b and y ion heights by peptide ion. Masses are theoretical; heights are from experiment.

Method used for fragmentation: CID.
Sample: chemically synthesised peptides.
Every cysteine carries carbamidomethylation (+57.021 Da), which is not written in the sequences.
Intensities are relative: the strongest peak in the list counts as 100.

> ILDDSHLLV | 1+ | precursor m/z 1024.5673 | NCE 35
[342.20, 1%] [b3]
[344.25, 1%] [y3]
[457.23, 1%] [b4]
[481.31, 3%] [y4]
[544.26, 1%] [b5]
[568.35, 9%] [y5]
[681.32, 35%] [b6]
[683.37, 2%] [y6]
[794.40, 98%] [b7]
[798.40, 3%] [y7]
[907.49, 100%] [b8]
[911.48, 1%] [y8]

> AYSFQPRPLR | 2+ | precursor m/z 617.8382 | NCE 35
[175.12, 15%] [y1]
[235.11, 44%] [b2]
[288.20, 5%] [y2]
[319.71, 21%] [y5++]
[322.14, 36%] [b3]
[383.74, 7%] [y6++]
[385.26, 99%] [y3]
[457.27, 29%] [y7++]
[469.21, 14%] [b4]
[474.24, 2%] [b8++]
[500.79, 55%] [y8++]
[541.36, 6%] [y4]
[582.32, 9%] [y9++]
[597.27, 31%] [b5]
[638.41, 52%] [y5]
[694.32, 5%] [b6]
[766.47, 7%] [y6]
[850.42, 68%] [b7]
[913.54, 4%] [y7]
[947.47, 4%] [b8]
[1000.57, 10%] [y8]
[1060.56, 100%] [b9]

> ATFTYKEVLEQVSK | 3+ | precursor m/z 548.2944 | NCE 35
[167.11, 1%] [y3++]
[173.09, 5%] [b2]
[234.14, 3%] [y2]
[295.66, 1%] [y5++]
[320.16, 1%] [b3]
[333.21, 1%] [y3]
[352.20, 6%] [y6++]
[401.74, 4%] [y7++]
[421.21, 3%] [b4]
[461.27, 7%] [y4]
[466.26, 1%] [y8++]
[470.74, 8%] [b8++]
[527.28, 19%] [b9++]
[530.31, 11%] [y9++]
[584.27, 2%] [b5]
[590.31, 15%] [y5]
[611.84, 12%] [y10++]
[655.83, 5%] [b11++]
[662.36, 23%] [y11++]
[703.40, 13%] [y6]
[705.37, 8%] [b12++]
[712.37, 1%] [b6]
[735.90, 100%] [y12++]
[748.89, 6%] [b13++]
[786.42, 2%] [y13++]
[802.47, 1%] [y7]
[841.41, 3%] [b7]
[931.51, 1%] [y8]
[940.48, 5%] [b8]
[1053.56, 1%] [b9]
[1182.60, 1%] [b10]
[1222.67, 1%] [y10]
[1310.66, 1%] [b11]

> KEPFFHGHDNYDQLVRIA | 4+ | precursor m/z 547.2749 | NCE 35
[178.10, 1%] [b3++]
[180.12, 1%] [y3++]
[203.14, 3%] [y2]
[229.66, 3%] [y4++]
[258.14, 2%] [b2]
[286.20, 6%] [y5++]
[325.17, 1%] [b5++]
[327.50, 2%] [b8+++]
[350.23, 4%] [y6++]
[355.20, 3%] [b3]
[359.24, 25%] [y3]
[403.85, 5%] [b10+++]
[407.74, 8%] [y7++]
[422.21, 5%] [b7++]
[448.56, 2%] [y11+++]
[458.21, 100%] [b11+++]
[458.31, 100%] [y4]
[467.57, 7%] [y12+++]
[489.27, 10%] [y8++]
[496.55, 43%] [b12+++]
[502.27, 53%] [b4]
[513.26, 9%] [y13+++]
[539.24, 68%] [b13+++]
[548.25, 1%] [b9++]
[562.28, 7%] [y14+++]
[571.39, 56%] [y5]
[576.93, 58%] [b14+++]
[603.81, 4%] [y10++]
[605.28, 14%] [b10++]
[609.95, 13%] [b15+++]
[611.30, 5%] [y15+++]
[643.65, 9%] [y16+++]
[649.33, 9%] [b5]
[661.99, 38%] [b16+++]
[672.34, 5%] [y11++]
[686.81, 34%] [b11++]
[699.45, 66%] [y6]
[744.32, 41%] [b12++]
[769.38, 4%] [y13++]
[786.39, 2%] [b6]
[808.35, 88%] [b13++]
[814.48, 6%] [y7]
[843.41, 2%] [b7]
[864.89, 14%] [b14++]
[914.43, 1%] [b15++]
[916.45, 1%] [y15++]
[977.54, 1%] [y8]
[980.47, 1%] [b8]
[1049.02, 1%] [b17++]
[1091.58, 1%] [y9]
[1095.50, 1%] [b9]
[1209.54, 1%] [b10]
[1487.63, 1%] [b12]

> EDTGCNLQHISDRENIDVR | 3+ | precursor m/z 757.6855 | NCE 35
[245.08, 5%] [b2]
[274.19, 100%] [y2]
[346.12, 21%] [b3]
[373.20, 18%] [y6++]
[389.21, 6%] [y3]
[403.15, 3%] [b4]
[451.25, 43%] [y7++]
[502.30, 18%] [y4]
[508.76, 12%] [y8++]
[528.21, 16%] [b9++]
[552.28, 72%] [y9++]
[563.18, 7%] [b5]
[608.82, 47%] [y10++]
[616.34, 20%] [y5]
[628.27, 22%] [b11++]
[677.35, 98%] [y11++]
[741.38, 63%] [y12++]
[745.38, 79%] [y6]
[790.30, 11%] [b7]
[797.92, 32%] [y13++]
[828.36, 9%] [b14++]
[854.94, 74%] [y14++]
[901.48, 8%] [y7]
[918.36, 4%] [b8]
[934.96, 34%] [y15++]
[941.92, 7%] [b16++]
[1013.99, 35%] [y17++]
[1016.51, 4%] [y8]
[1048.97, 7%] [b18++]
[1055.42, 66%] [b9]
[1071.50, 5%] [y18++]
[1103.54, 2%] [y9]
[1168.51, 24%] [b10]
[1216.63, 5%] [y10]
[1255.54, 2%] [b11]
[1353.69, 7%] [y11]
[1370.56, 12%] [b12]
[1708.87, 1%] [y14]

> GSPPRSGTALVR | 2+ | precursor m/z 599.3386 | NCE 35
[175.12, 28%] [y1]
[242.11, 1%] [b3]
[274.19, 5%] [y2]
[291.65, 1%] [b6++]
[320.16, 2%] [b7++]
[339.17, 3%] [b4]
[352.21, 2%] [y7++]
[387.27, 7%] [y3]
[406.21, 2%] [b9++]
[430.26, 7%] [y8++]
[458.31, 6%] [y4]
[462.75, 12%] [b10++]
[478.79, 5%] [y9++]
[495.27, 23%] [b5]
[512.28, 8%] [b11++]
[527.31, 69%] [y10++]
[559.36, 8%] [y5]
[570.83, 19%] [y11++]
[582.30, 40%] [b6]
[616.38, 16%] [y6]
[639.32, 4%] [b7]
[703.41, 71%] [y7]
[740.37, 4%] [b8]
[811.41, 21%] [b9]
[859.51, 2%] [y8]
[924.49, 51%] [b10]
[956.56, 5%] [y9]
[1023.56, 100%] [b11]
[1053.62, 1%] [y10]

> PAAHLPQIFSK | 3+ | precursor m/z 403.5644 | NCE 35
[147.11, 1%] [y1]
[169.10, 1%] [b2]
[189.10, 2%] [b4++]
[191.11, 1%] [y3++]
[234.14, 2%] [y2]
[240.13, 1%] [b3]
[245.64, 8%] [b5++]
[247.65, 1%] [y4++]
[294.17, 1%] [b6++]
[311.68, 1%] [y5++]
[358.20, 12%] [b7++]
[360.21, 100%] [y6++]
[377.19, 33%] [b4]
[381.21, 5%] [y3]
[414.74, 3%] [b8++]
[416.75, 11%] [y7++]
[485.28, 2%] [y8++]
[488.27, 2%] [b9++]
[490.28, 27%] [b5]
[494.30, 8%] [y4]
[520.80, 9%] [y9++]
[531.79, 2%] [b10++]
[556.32, 14%] [y10++]
[587.33, 1%] [b6]
[622.36, 4%] [y5]
[715.39, 2%] [b7]
[719.41, 29%] [y6]
[828.47, 1%] [b8]
[832.49, 1%] [y7]
[975.54, 1%] [b9]